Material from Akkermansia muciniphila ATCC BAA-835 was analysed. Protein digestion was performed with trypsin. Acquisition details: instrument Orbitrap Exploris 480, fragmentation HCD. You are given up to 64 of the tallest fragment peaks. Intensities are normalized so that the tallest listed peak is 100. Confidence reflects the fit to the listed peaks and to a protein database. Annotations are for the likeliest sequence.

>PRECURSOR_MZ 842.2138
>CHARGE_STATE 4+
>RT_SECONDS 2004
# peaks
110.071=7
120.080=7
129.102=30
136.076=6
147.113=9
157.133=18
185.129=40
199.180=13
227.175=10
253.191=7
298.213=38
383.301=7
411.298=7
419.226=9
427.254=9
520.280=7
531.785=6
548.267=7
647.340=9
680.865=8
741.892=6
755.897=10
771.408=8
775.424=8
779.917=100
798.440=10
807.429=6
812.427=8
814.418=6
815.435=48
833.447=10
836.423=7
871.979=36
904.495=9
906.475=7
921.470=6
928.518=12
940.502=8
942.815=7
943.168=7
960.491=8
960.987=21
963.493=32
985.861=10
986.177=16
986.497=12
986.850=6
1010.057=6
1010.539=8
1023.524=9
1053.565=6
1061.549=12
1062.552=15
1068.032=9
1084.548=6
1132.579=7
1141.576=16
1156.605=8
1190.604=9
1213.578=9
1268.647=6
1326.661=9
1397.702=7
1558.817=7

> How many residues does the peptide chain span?
Residues: 31.

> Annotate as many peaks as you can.
147.11 (y1), 419.23 (y4), 548.27 (y5), 647.34 (y6), 775.42 (y7), 906.48 (y8), 963.49 (y9), 1062.55 (y10), 531.79 (y10(2+)), 1190.60 (y11), 680.87 (y13(2+)), 1558.82 (y15), 779.92 (y15(2+)), 520.28 (y15(3+)), 815.44 (y16(2+)), 871.98 (y17(2+)), 928.52 (y18(2+)), 1010.06 (y19(2+)), 1053.57 (y20(2+)), 807.43 (y23(3+)), 942.82 (y26(3+)), 985.86 (y27(3+)), 1023.52 (y28(3+)), 185.13 (b2), 298.21 (b3), 411.30 (b4), 1132.58 (b10), 755.90 (b13(2+)), 812.43 (b14(2+)), 904.50 (b16(2+)), 129.10 (y1-18), 771.41 (y15-17(2+)), 157.13 (a2), 383.30 (a4), 199.18 (int. LI-28), 227.18 (int. LI), 427.25 (int. ALIE), 136.08 (imm. Y)

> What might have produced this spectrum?
IALIEYKDGEKSYILAPTGLQVGMKVESGQK
Estimated probability: 0.90